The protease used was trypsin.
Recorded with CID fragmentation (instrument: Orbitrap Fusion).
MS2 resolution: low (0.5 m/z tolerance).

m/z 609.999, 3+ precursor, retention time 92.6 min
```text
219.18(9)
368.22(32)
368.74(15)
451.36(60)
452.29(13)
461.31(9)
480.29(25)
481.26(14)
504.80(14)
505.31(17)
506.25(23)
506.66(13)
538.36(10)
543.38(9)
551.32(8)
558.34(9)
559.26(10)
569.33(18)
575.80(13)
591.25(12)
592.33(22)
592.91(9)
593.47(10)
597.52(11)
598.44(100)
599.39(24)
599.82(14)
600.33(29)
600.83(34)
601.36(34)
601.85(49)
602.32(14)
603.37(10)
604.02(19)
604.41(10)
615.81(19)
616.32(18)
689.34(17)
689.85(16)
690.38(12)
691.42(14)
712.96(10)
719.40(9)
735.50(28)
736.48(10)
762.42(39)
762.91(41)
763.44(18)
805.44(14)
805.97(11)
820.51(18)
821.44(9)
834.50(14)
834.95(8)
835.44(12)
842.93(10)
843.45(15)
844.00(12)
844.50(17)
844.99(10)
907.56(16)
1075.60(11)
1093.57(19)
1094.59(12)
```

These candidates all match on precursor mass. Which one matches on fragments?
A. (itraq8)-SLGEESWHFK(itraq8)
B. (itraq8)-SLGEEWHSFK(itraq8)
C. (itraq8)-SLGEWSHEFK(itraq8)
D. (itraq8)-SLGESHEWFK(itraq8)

A, that is, (itraq8)-SLGEESWHFK(itraq8). For the b and y ions, the match counts are 14 for A, 9 for B, 8 for C and 7 for D.

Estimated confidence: very strong
Peak annotations: 451.36 (y1); 598.44 (y2); 735.50 (y3); 368.22 (y3^2+); 461.31 (y4^2+); 504.80 (y5^2+); 569.33 (y6^2+); 691.42 (b4); 820.51 (b5); 907.56 (b6); 1093.57 (b7); 615.81 (b8^2+); 689.34 (b9^2+); 1075.60 (b7-H2O); 538.36 (b7-H2O^2+); 452.29 (y1 isotope); 599.39 (y2 isotope); 736.48 (y3 isotope); 821.44 (b5 isotope); 1094.59 (b7 isotope)